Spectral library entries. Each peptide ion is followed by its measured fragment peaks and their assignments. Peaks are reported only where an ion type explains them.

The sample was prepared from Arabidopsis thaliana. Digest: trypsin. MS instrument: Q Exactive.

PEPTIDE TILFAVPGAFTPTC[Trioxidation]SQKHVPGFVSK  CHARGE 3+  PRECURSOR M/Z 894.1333
474.235 7 PGAFT internal
488.251 3 PGFVS internal
528.326 7 b5-18
537.306 3 y5
546.329 4 b5
565.195 2 PTC[Trioxidation]SQ internal
616.346 2 y6-18
627.390 3 b6-18
634.357 54 y6
693.292 2 PTC[Trioxidation]SQK internal
733.427 7 y7
781.886 12 y14(2+)
832.410 8 y15(2+)
870.488 10 y8
998.567 7 y9
1009.499 9 y19-18(2+)
1018.503 100 y19(2+)
1068.038 11 y20(2+)
1103.551 5 y21(2+)
1126.625 4 y10
1213.664 5 y11
1364.667 6 y12
1562.769 48 y14
1663.806 12 y15
2035.991 15 y19
Assignment confidence: highly likely